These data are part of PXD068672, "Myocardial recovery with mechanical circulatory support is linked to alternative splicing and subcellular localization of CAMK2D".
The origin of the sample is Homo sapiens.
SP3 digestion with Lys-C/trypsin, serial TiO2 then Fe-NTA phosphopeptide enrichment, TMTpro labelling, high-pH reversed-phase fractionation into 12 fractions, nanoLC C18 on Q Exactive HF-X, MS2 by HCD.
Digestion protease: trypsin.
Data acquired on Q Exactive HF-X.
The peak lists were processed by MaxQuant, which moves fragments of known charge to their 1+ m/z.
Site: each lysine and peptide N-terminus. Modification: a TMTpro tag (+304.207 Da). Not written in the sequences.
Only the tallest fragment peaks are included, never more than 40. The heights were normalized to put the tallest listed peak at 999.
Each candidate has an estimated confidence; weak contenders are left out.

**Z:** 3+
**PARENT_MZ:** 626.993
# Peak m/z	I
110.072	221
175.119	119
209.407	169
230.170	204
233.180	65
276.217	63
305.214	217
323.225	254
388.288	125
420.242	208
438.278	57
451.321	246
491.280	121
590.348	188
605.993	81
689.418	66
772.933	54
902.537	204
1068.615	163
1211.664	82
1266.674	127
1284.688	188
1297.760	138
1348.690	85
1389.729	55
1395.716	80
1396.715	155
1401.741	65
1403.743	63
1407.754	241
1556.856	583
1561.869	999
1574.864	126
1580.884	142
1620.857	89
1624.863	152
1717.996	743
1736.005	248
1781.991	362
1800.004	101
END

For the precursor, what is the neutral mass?
Taking the proton mass 1.00728 off the m/z and then multiplying by 3 gives 1877.957 Da.

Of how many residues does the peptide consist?
11 amino acid residues.

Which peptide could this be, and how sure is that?
- DAVVGRPS[Phospho]M[Oxidation]DK | very strong

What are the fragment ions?
305.21 is whole tag, 420.24 is b1, 451.32 is y1, 491.28 is b2, 590.35 is b3, 689.42 is b4, 902.54 is b6, 1068.62 is b8-H3PO4

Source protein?
Atlastin-3 (ATL3, Q6DD88), residues 528 to 538.